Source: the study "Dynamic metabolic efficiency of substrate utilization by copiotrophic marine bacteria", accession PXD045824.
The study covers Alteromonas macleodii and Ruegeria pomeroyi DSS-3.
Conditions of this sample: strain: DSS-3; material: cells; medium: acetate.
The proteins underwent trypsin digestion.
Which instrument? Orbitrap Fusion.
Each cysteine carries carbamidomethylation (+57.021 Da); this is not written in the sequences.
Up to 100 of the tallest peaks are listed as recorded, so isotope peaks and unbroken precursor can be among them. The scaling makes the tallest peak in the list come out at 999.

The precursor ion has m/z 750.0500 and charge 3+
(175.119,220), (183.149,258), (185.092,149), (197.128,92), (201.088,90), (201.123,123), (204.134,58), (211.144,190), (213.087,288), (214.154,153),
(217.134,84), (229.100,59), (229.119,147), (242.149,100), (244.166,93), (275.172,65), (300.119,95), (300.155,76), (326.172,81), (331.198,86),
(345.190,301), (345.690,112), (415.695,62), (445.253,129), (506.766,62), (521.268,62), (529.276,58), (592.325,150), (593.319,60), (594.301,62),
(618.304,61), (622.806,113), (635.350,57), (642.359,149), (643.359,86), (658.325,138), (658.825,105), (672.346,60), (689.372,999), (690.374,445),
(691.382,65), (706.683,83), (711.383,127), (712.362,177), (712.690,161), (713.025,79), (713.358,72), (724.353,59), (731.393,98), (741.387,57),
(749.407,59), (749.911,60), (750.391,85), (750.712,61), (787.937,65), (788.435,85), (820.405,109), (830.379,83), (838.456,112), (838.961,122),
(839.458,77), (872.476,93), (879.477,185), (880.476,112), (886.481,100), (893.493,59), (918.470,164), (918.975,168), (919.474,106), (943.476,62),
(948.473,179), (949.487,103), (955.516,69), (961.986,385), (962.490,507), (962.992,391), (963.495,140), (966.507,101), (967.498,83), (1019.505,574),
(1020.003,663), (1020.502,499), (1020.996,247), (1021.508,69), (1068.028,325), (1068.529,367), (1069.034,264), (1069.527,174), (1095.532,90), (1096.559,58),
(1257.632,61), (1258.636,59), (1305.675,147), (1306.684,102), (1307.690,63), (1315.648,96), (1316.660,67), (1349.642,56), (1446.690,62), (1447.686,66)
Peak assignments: 175.12 = y_1; 445.25 = y_4; 592.33 = y_5; 689.37 = y_6; 345.19 = y_6 2+; 820.41 = y_7; 948.47 = y_9; 1095.53 = y_10; 1305.68 = y_12; 731.39 = y_13 2+; 787.94 = y_14 2+; 838.46 = y_15 2+; 918.47 = y_16 2+; 961.99 = y_17 2+; 1019.51 = y_18 2+; 1068.03 = y_19 2+; 211.14 = b_2; 326.17 = b_3; 943.48 = b_8; 672.35 = y_6-NH3; 183.15 = a_2; 185.09 = int PD-CO; 213.09 = int PD; 229.10 = int MP; 300.12 = int PDS; 345.69 = y_6 2+ M+1; 690.37 = y_6 M+1; 691.38 = y_6 M+2; 788.44 = y_14 2+ M+1; 838.96 = y_15 2+ M+1; 839.46 = y_15 2+ M+2; 918.98 = y_16 2+ M+1; 919.47 = y_16 2+ M+2; 962.49 = y_17 2+ M+1; 962.99 = y_17 2+ M+2; 963.50 = y_17 2+ M+3; 1020.00 = y_18 2+ M+1; 1020.50 = y_18 2+ M+2; 1021.00 = y_18 2+ M+3; 1068.53 = y_19 2+ M+1; 1069.03 = y_19 2+ M+2; 1069.53 = y_19 2+ M+3; 1306.68 = y_12 M+1; 1307.69 = y_12 M+2
Candidate peptides:
* LPDSCTLRPLFGAMPFAAQR 99%
Mods: only the fixed ones
Chemical formula: C100H158N28O27S2
Calculated mass: 2247.1293 Da
Precursor error: -0.5 ppm
Matched intensity: 67%
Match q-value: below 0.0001
Protein: ATP-dependent helicase HrpB (hrpB, Q5LUT1)